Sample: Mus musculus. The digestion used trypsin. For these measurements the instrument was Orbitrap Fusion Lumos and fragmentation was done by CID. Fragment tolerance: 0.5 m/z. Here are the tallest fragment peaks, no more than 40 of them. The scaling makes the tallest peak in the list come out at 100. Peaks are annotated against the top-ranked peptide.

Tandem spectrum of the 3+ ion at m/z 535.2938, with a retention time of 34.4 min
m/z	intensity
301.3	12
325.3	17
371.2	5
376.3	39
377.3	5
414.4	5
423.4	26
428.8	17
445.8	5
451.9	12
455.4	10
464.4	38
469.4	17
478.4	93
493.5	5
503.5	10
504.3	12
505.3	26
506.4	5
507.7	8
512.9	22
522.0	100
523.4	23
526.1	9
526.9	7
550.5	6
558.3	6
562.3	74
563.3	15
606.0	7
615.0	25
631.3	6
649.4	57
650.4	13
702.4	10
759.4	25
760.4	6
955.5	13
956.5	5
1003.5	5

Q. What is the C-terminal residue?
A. Lysine, K.

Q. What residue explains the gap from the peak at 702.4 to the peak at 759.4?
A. The residue matching the gap of 57.0 is glycine (G), residue mass 57.0.

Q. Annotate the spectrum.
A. 376.3 -> y1 +K(+229.16) | 505.3 -> y2 +E | 562.3 -> y3 +G | 649.4 -> y4 +S | 325.3 -> y4 2+ | 423.4 -> y6 2+ +PV | 451.9 -> y7 2+ +G | 301.3 -> b1 +(+229.16)-A | 558.3 -> b3 +EQ | 702.4 -> b5 +GS | 759.4 -> b6 +G | 428.8 -> b7 2+ +P | 955.5 -> b8 +V | 478.4 -> b8 2+ | 522.0 -> b9 2+ +S | 550.5 -> b10 2+ +G | 615.0 -> b11 2+ +E | 631.3 -> y4-H2O | 414.4 -> y6-H2O 2+ | 371.2 -> b6-H2O 2+ | 469.4 -> b8-H2O 2+ | 512.9 -> b9-H2O 2+ | 606.0 -> b11-H2O 2+ | 377.3 -> y1 isotope | 506.4 -> y2 isotope | 563.3 -> y3 isotope | 650.4 -> y4 isotope | 760.4 -> b6 isotope | 956.5 -> b8 isotope

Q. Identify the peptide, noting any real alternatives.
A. (+229.16)-AEQGSGPVSGEK(+229.16) 0.99

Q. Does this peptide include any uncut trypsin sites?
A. No missed cleavages.

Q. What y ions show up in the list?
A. y1, y2, y3, y4, y6 and y7.

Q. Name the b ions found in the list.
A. b1, b3, b5, b6, b7, b8, b9, b10 and b11.

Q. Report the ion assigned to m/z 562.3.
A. The annotation at m/z 562.3 is y3, which stands for the last 3 residues (GEK), charge 1+.